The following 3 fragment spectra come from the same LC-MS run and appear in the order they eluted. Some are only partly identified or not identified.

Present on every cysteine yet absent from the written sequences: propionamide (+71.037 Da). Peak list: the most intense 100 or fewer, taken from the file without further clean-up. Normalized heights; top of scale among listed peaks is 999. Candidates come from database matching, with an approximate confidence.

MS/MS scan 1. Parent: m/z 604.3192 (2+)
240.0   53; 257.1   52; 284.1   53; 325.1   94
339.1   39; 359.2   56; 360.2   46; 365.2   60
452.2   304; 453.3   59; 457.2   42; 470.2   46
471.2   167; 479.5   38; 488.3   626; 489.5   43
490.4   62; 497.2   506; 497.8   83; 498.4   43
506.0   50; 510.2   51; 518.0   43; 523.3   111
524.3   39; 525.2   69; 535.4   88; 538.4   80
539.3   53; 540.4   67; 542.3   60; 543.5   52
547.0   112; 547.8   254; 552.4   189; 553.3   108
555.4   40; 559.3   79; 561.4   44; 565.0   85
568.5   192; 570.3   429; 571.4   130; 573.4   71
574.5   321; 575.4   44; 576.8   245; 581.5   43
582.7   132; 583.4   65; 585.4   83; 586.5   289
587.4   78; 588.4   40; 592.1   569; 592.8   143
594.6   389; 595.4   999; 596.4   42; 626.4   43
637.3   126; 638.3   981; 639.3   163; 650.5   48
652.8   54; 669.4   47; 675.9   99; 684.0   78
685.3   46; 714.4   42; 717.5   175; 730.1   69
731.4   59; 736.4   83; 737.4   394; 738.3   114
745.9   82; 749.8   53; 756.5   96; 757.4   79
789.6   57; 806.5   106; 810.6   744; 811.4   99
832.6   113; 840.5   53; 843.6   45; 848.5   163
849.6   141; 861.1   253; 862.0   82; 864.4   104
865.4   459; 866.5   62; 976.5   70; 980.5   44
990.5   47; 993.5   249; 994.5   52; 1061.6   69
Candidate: LTQQVN(deam)ASFAK - confident
Mass error: -0.5 ppm
Fragment ions:
b3-18	325.1
y3	365.2
y4	452.2
b4	471.2
y9^2	497.2
y5	523.3
y5+i	524.3
a5	542.3
y10^2	547.8
b5-18	552.4
b5	570.3
b5+i	571.4
precursor-18^2	595.4
y6	638.3
y6+i	639.3
b6	685.3
y7	737.4
b7	756.5
y8	865.4
y8+i	866.5
y9-17	976.5
b9	990.5
y9	993.5
y9+i	994.5
b10	1061.6

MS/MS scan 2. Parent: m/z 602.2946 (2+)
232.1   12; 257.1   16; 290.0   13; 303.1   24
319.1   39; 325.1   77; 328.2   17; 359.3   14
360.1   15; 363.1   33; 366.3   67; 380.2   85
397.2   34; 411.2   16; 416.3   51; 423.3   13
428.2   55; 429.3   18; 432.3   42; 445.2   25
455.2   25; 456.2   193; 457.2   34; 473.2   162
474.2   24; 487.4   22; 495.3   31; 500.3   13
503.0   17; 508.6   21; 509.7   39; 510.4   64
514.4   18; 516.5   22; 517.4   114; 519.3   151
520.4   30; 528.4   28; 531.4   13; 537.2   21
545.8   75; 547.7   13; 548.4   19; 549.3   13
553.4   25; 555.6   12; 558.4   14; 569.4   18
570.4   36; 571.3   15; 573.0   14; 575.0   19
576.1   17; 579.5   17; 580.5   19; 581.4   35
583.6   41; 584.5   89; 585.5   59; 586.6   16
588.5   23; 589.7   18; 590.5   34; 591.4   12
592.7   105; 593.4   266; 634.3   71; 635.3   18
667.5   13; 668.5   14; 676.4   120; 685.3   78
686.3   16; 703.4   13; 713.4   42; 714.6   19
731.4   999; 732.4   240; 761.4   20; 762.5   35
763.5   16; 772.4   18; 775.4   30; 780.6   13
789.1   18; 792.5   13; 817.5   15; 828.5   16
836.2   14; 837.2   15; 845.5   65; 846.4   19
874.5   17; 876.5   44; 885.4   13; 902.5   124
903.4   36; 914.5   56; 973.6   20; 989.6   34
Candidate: LGMGNPN(deam)SLSGR - confident
Mass error: +2.7 ppm
Fragment ions:
y3	319.1
y7^2	366.3
y4	432.3
a5	445.2
b5-18	455.2
b5-17	456.2
b5-17+i	457.2
b5	473.2
b5+i	474.2
y10^2	517.4
y5	519.3
y5+i	520.4
y11^2	545.8
b6	570.4
b6+i	571.3
precursor-18^2	593.4
y6	634.3
y6+i	635.3
b7	685.3
b7+i	686.3
y7-18	713.4
y7-18+i	714.6
y7	731.4
y7+i	732.4
y8	845.5
y8+i	846.4
y9	902.5
y9+i	903.4

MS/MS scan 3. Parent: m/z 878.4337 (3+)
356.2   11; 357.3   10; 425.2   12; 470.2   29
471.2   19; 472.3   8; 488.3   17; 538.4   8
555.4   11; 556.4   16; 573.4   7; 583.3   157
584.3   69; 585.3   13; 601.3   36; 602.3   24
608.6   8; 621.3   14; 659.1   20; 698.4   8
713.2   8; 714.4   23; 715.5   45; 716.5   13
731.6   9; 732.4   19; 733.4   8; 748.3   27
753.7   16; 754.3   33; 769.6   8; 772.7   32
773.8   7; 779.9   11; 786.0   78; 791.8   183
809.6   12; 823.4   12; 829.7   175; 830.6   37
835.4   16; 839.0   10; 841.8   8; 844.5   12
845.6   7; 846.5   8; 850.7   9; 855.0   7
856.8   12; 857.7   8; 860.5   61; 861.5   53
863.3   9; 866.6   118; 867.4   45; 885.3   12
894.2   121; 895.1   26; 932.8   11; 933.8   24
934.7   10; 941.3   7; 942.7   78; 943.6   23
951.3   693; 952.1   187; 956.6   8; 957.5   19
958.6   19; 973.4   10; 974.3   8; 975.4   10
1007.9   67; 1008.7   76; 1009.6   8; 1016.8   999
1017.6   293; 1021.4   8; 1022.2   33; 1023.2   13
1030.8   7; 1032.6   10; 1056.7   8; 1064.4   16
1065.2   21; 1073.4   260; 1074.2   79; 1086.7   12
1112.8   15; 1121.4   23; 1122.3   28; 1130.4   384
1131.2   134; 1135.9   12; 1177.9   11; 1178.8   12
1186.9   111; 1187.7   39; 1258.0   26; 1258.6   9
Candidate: EMINLMNENN(deam)LTELEIEKEGLR - possible; alternatively EMINLMNEN(deam)NLTELEIEKEGLR - unlikely; alternatively EMINLMN(deam)ENNLTELEIEKEGLR - unlikely
The peaks do not settle the modification site.
Fragment ions, assuming the first:
b4-18	470.2
b5-18	583.3
b5	601.3
y12^2	715.5
y20^3	791.8
y14^2 or y21-18^3	829.7
y15^2	894.2
y16^2	951.3
b17^2 or y17^2	1016.8
y18^2	1073.4
y19^2	1130.4
y20^2	1186.9

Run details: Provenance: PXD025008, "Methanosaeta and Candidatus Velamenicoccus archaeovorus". Proteins were subjected to digestion with trypsin. Instrument: LTQ Orbitrap Velos, CID. Expect fragment mass errors of up to 0.5 m/z.